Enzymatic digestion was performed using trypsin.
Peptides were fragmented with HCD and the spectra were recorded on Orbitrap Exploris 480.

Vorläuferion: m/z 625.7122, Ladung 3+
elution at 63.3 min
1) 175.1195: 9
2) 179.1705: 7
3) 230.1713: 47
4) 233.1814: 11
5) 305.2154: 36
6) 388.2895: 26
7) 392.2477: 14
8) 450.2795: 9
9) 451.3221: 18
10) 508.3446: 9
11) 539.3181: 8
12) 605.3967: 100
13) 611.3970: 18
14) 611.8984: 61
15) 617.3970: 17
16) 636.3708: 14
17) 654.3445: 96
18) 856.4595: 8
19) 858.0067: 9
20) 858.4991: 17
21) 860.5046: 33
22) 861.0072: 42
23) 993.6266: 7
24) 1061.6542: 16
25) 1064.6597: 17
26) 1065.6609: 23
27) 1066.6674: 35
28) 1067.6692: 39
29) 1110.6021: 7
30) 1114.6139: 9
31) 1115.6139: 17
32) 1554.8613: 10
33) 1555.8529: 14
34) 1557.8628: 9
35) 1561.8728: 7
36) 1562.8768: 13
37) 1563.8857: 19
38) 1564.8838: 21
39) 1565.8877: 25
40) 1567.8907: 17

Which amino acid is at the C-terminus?
Lysine (K).

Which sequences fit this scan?
* (tmtpro)-SFDPSK(tmtpro)PGK(tmtpro), very high, 99%

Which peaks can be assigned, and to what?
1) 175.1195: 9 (?)
2) 179.1705: 7 (?)
3) 230.1713: 47 (?)
4) 233.1814: 11 (?)
5) 305.2154: 36 (intact tag)
6) 388.2895: 26 (?)
7) 392.2477: 14 (b1)
8) 450.2795: 9 (?)
9) 451.3221: 18 (y1)
10) 508.3446: 9 (y2)
11) 539.3181: 8 (b2)
12) 605.3967: 100 (y3)
13) 611.3970: 18 (y6(2+))
14) 611.8984: 61 (?)
15) 617.3970: 17 (internal PSK(tmtpro))
16) 636.3708: 14 (?)
17) 654.3445: 96 (b3)
18) 856.4595: 8 (?)
19) 858.0067: 9 (?)
20) 858.4991: 17 (?)
21) 860.5046: 33 (?)
22) 861.0072: 42 (?)
23) 993.6266: 7 (?)
24) 1061.6542: 16 (?)
25) 1064.6597: 17 (?)
26) 1065.6609: 23 (?)
27) 1066.6674: 35 (?)
28) 1067.6692: 39 (?)
29) 1110.6021: 7 (?)
30) 1114.6139: 9 (?)
31) 1115.6139: 17 (?)
32) 1554.8613: 10 (?)
33) 1555.8529: 14 (?)
34) 1557.8628: 9 (?)
35) 1561.8728: 7 (?)
36) 1562.8768: 13 (?)
37) 1563.8857: 19 (?)
38) 1564.8838: 21 (?)
39) 1565.8877: 25 (?)
40) 1567.8907: 17 (?)

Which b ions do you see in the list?
b1, b2 and b3.

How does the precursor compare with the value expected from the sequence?
The error is +3.4 ppm relative to the theoretical m/z of 625.7101.

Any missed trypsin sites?
None present.

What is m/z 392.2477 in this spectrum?
The annotation at m/z 392.2477 is b1, which stands for the first residue (S), charge 1+.